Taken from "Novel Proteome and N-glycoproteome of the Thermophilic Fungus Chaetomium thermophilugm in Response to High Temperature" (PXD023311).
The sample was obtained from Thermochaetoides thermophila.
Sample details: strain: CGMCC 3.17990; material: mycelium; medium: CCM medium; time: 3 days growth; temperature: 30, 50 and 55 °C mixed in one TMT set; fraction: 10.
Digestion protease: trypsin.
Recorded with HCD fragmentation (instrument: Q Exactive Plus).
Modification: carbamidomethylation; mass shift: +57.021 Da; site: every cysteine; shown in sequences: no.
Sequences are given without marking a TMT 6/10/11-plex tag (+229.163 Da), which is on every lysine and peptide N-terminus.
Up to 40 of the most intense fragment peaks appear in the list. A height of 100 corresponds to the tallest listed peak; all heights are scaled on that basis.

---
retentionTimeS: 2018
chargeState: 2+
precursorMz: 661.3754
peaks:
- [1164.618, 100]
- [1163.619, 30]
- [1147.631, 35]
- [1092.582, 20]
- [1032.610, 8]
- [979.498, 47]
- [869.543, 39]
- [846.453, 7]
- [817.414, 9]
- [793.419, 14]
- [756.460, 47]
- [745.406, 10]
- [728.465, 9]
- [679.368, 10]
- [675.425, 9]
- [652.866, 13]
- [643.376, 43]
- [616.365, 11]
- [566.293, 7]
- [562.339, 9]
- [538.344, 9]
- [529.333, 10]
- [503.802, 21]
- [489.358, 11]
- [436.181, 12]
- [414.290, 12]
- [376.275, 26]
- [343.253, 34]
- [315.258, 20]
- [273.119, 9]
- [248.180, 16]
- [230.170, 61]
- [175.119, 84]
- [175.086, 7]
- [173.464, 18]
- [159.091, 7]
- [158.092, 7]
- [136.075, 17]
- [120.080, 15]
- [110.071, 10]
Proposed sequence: LWNLLYDR (prob. 0.99)
Chemical formula: C60[13C]4H97N14[15N]O15; Calculated monoisotopic mass: 1320.7393 Da; Precursor mass error: -2.3 ppm; Bonds covered: 7 of 7; Protein match: Uncharacterized protein (CTHT_0011220, G0S0U0); Order taken from the database: none
Assignments: {"175.119": "y1 +R", "566.293": "y4 +LYD", "793.419": "y6 +NL", "979.498": "y7 +W", "343.253": "b1 +L", "529.333": "b2 +W", "643.376": "b3 +N", "756.460": "b4 +L", "869.543": "b5 +L", "1032.610": "b6 +Y", "1147.631": "b7 +D", "158.092": "y1-NH3", "273.119": "y2-NH3", "436.181": "y3-NH3", "315.258": "a1", "728.465": "a4", "652.866": "p-NH3++", "136.075": "Imm-Y", "159.091": "Imm-W", "230.170": "tag ion"}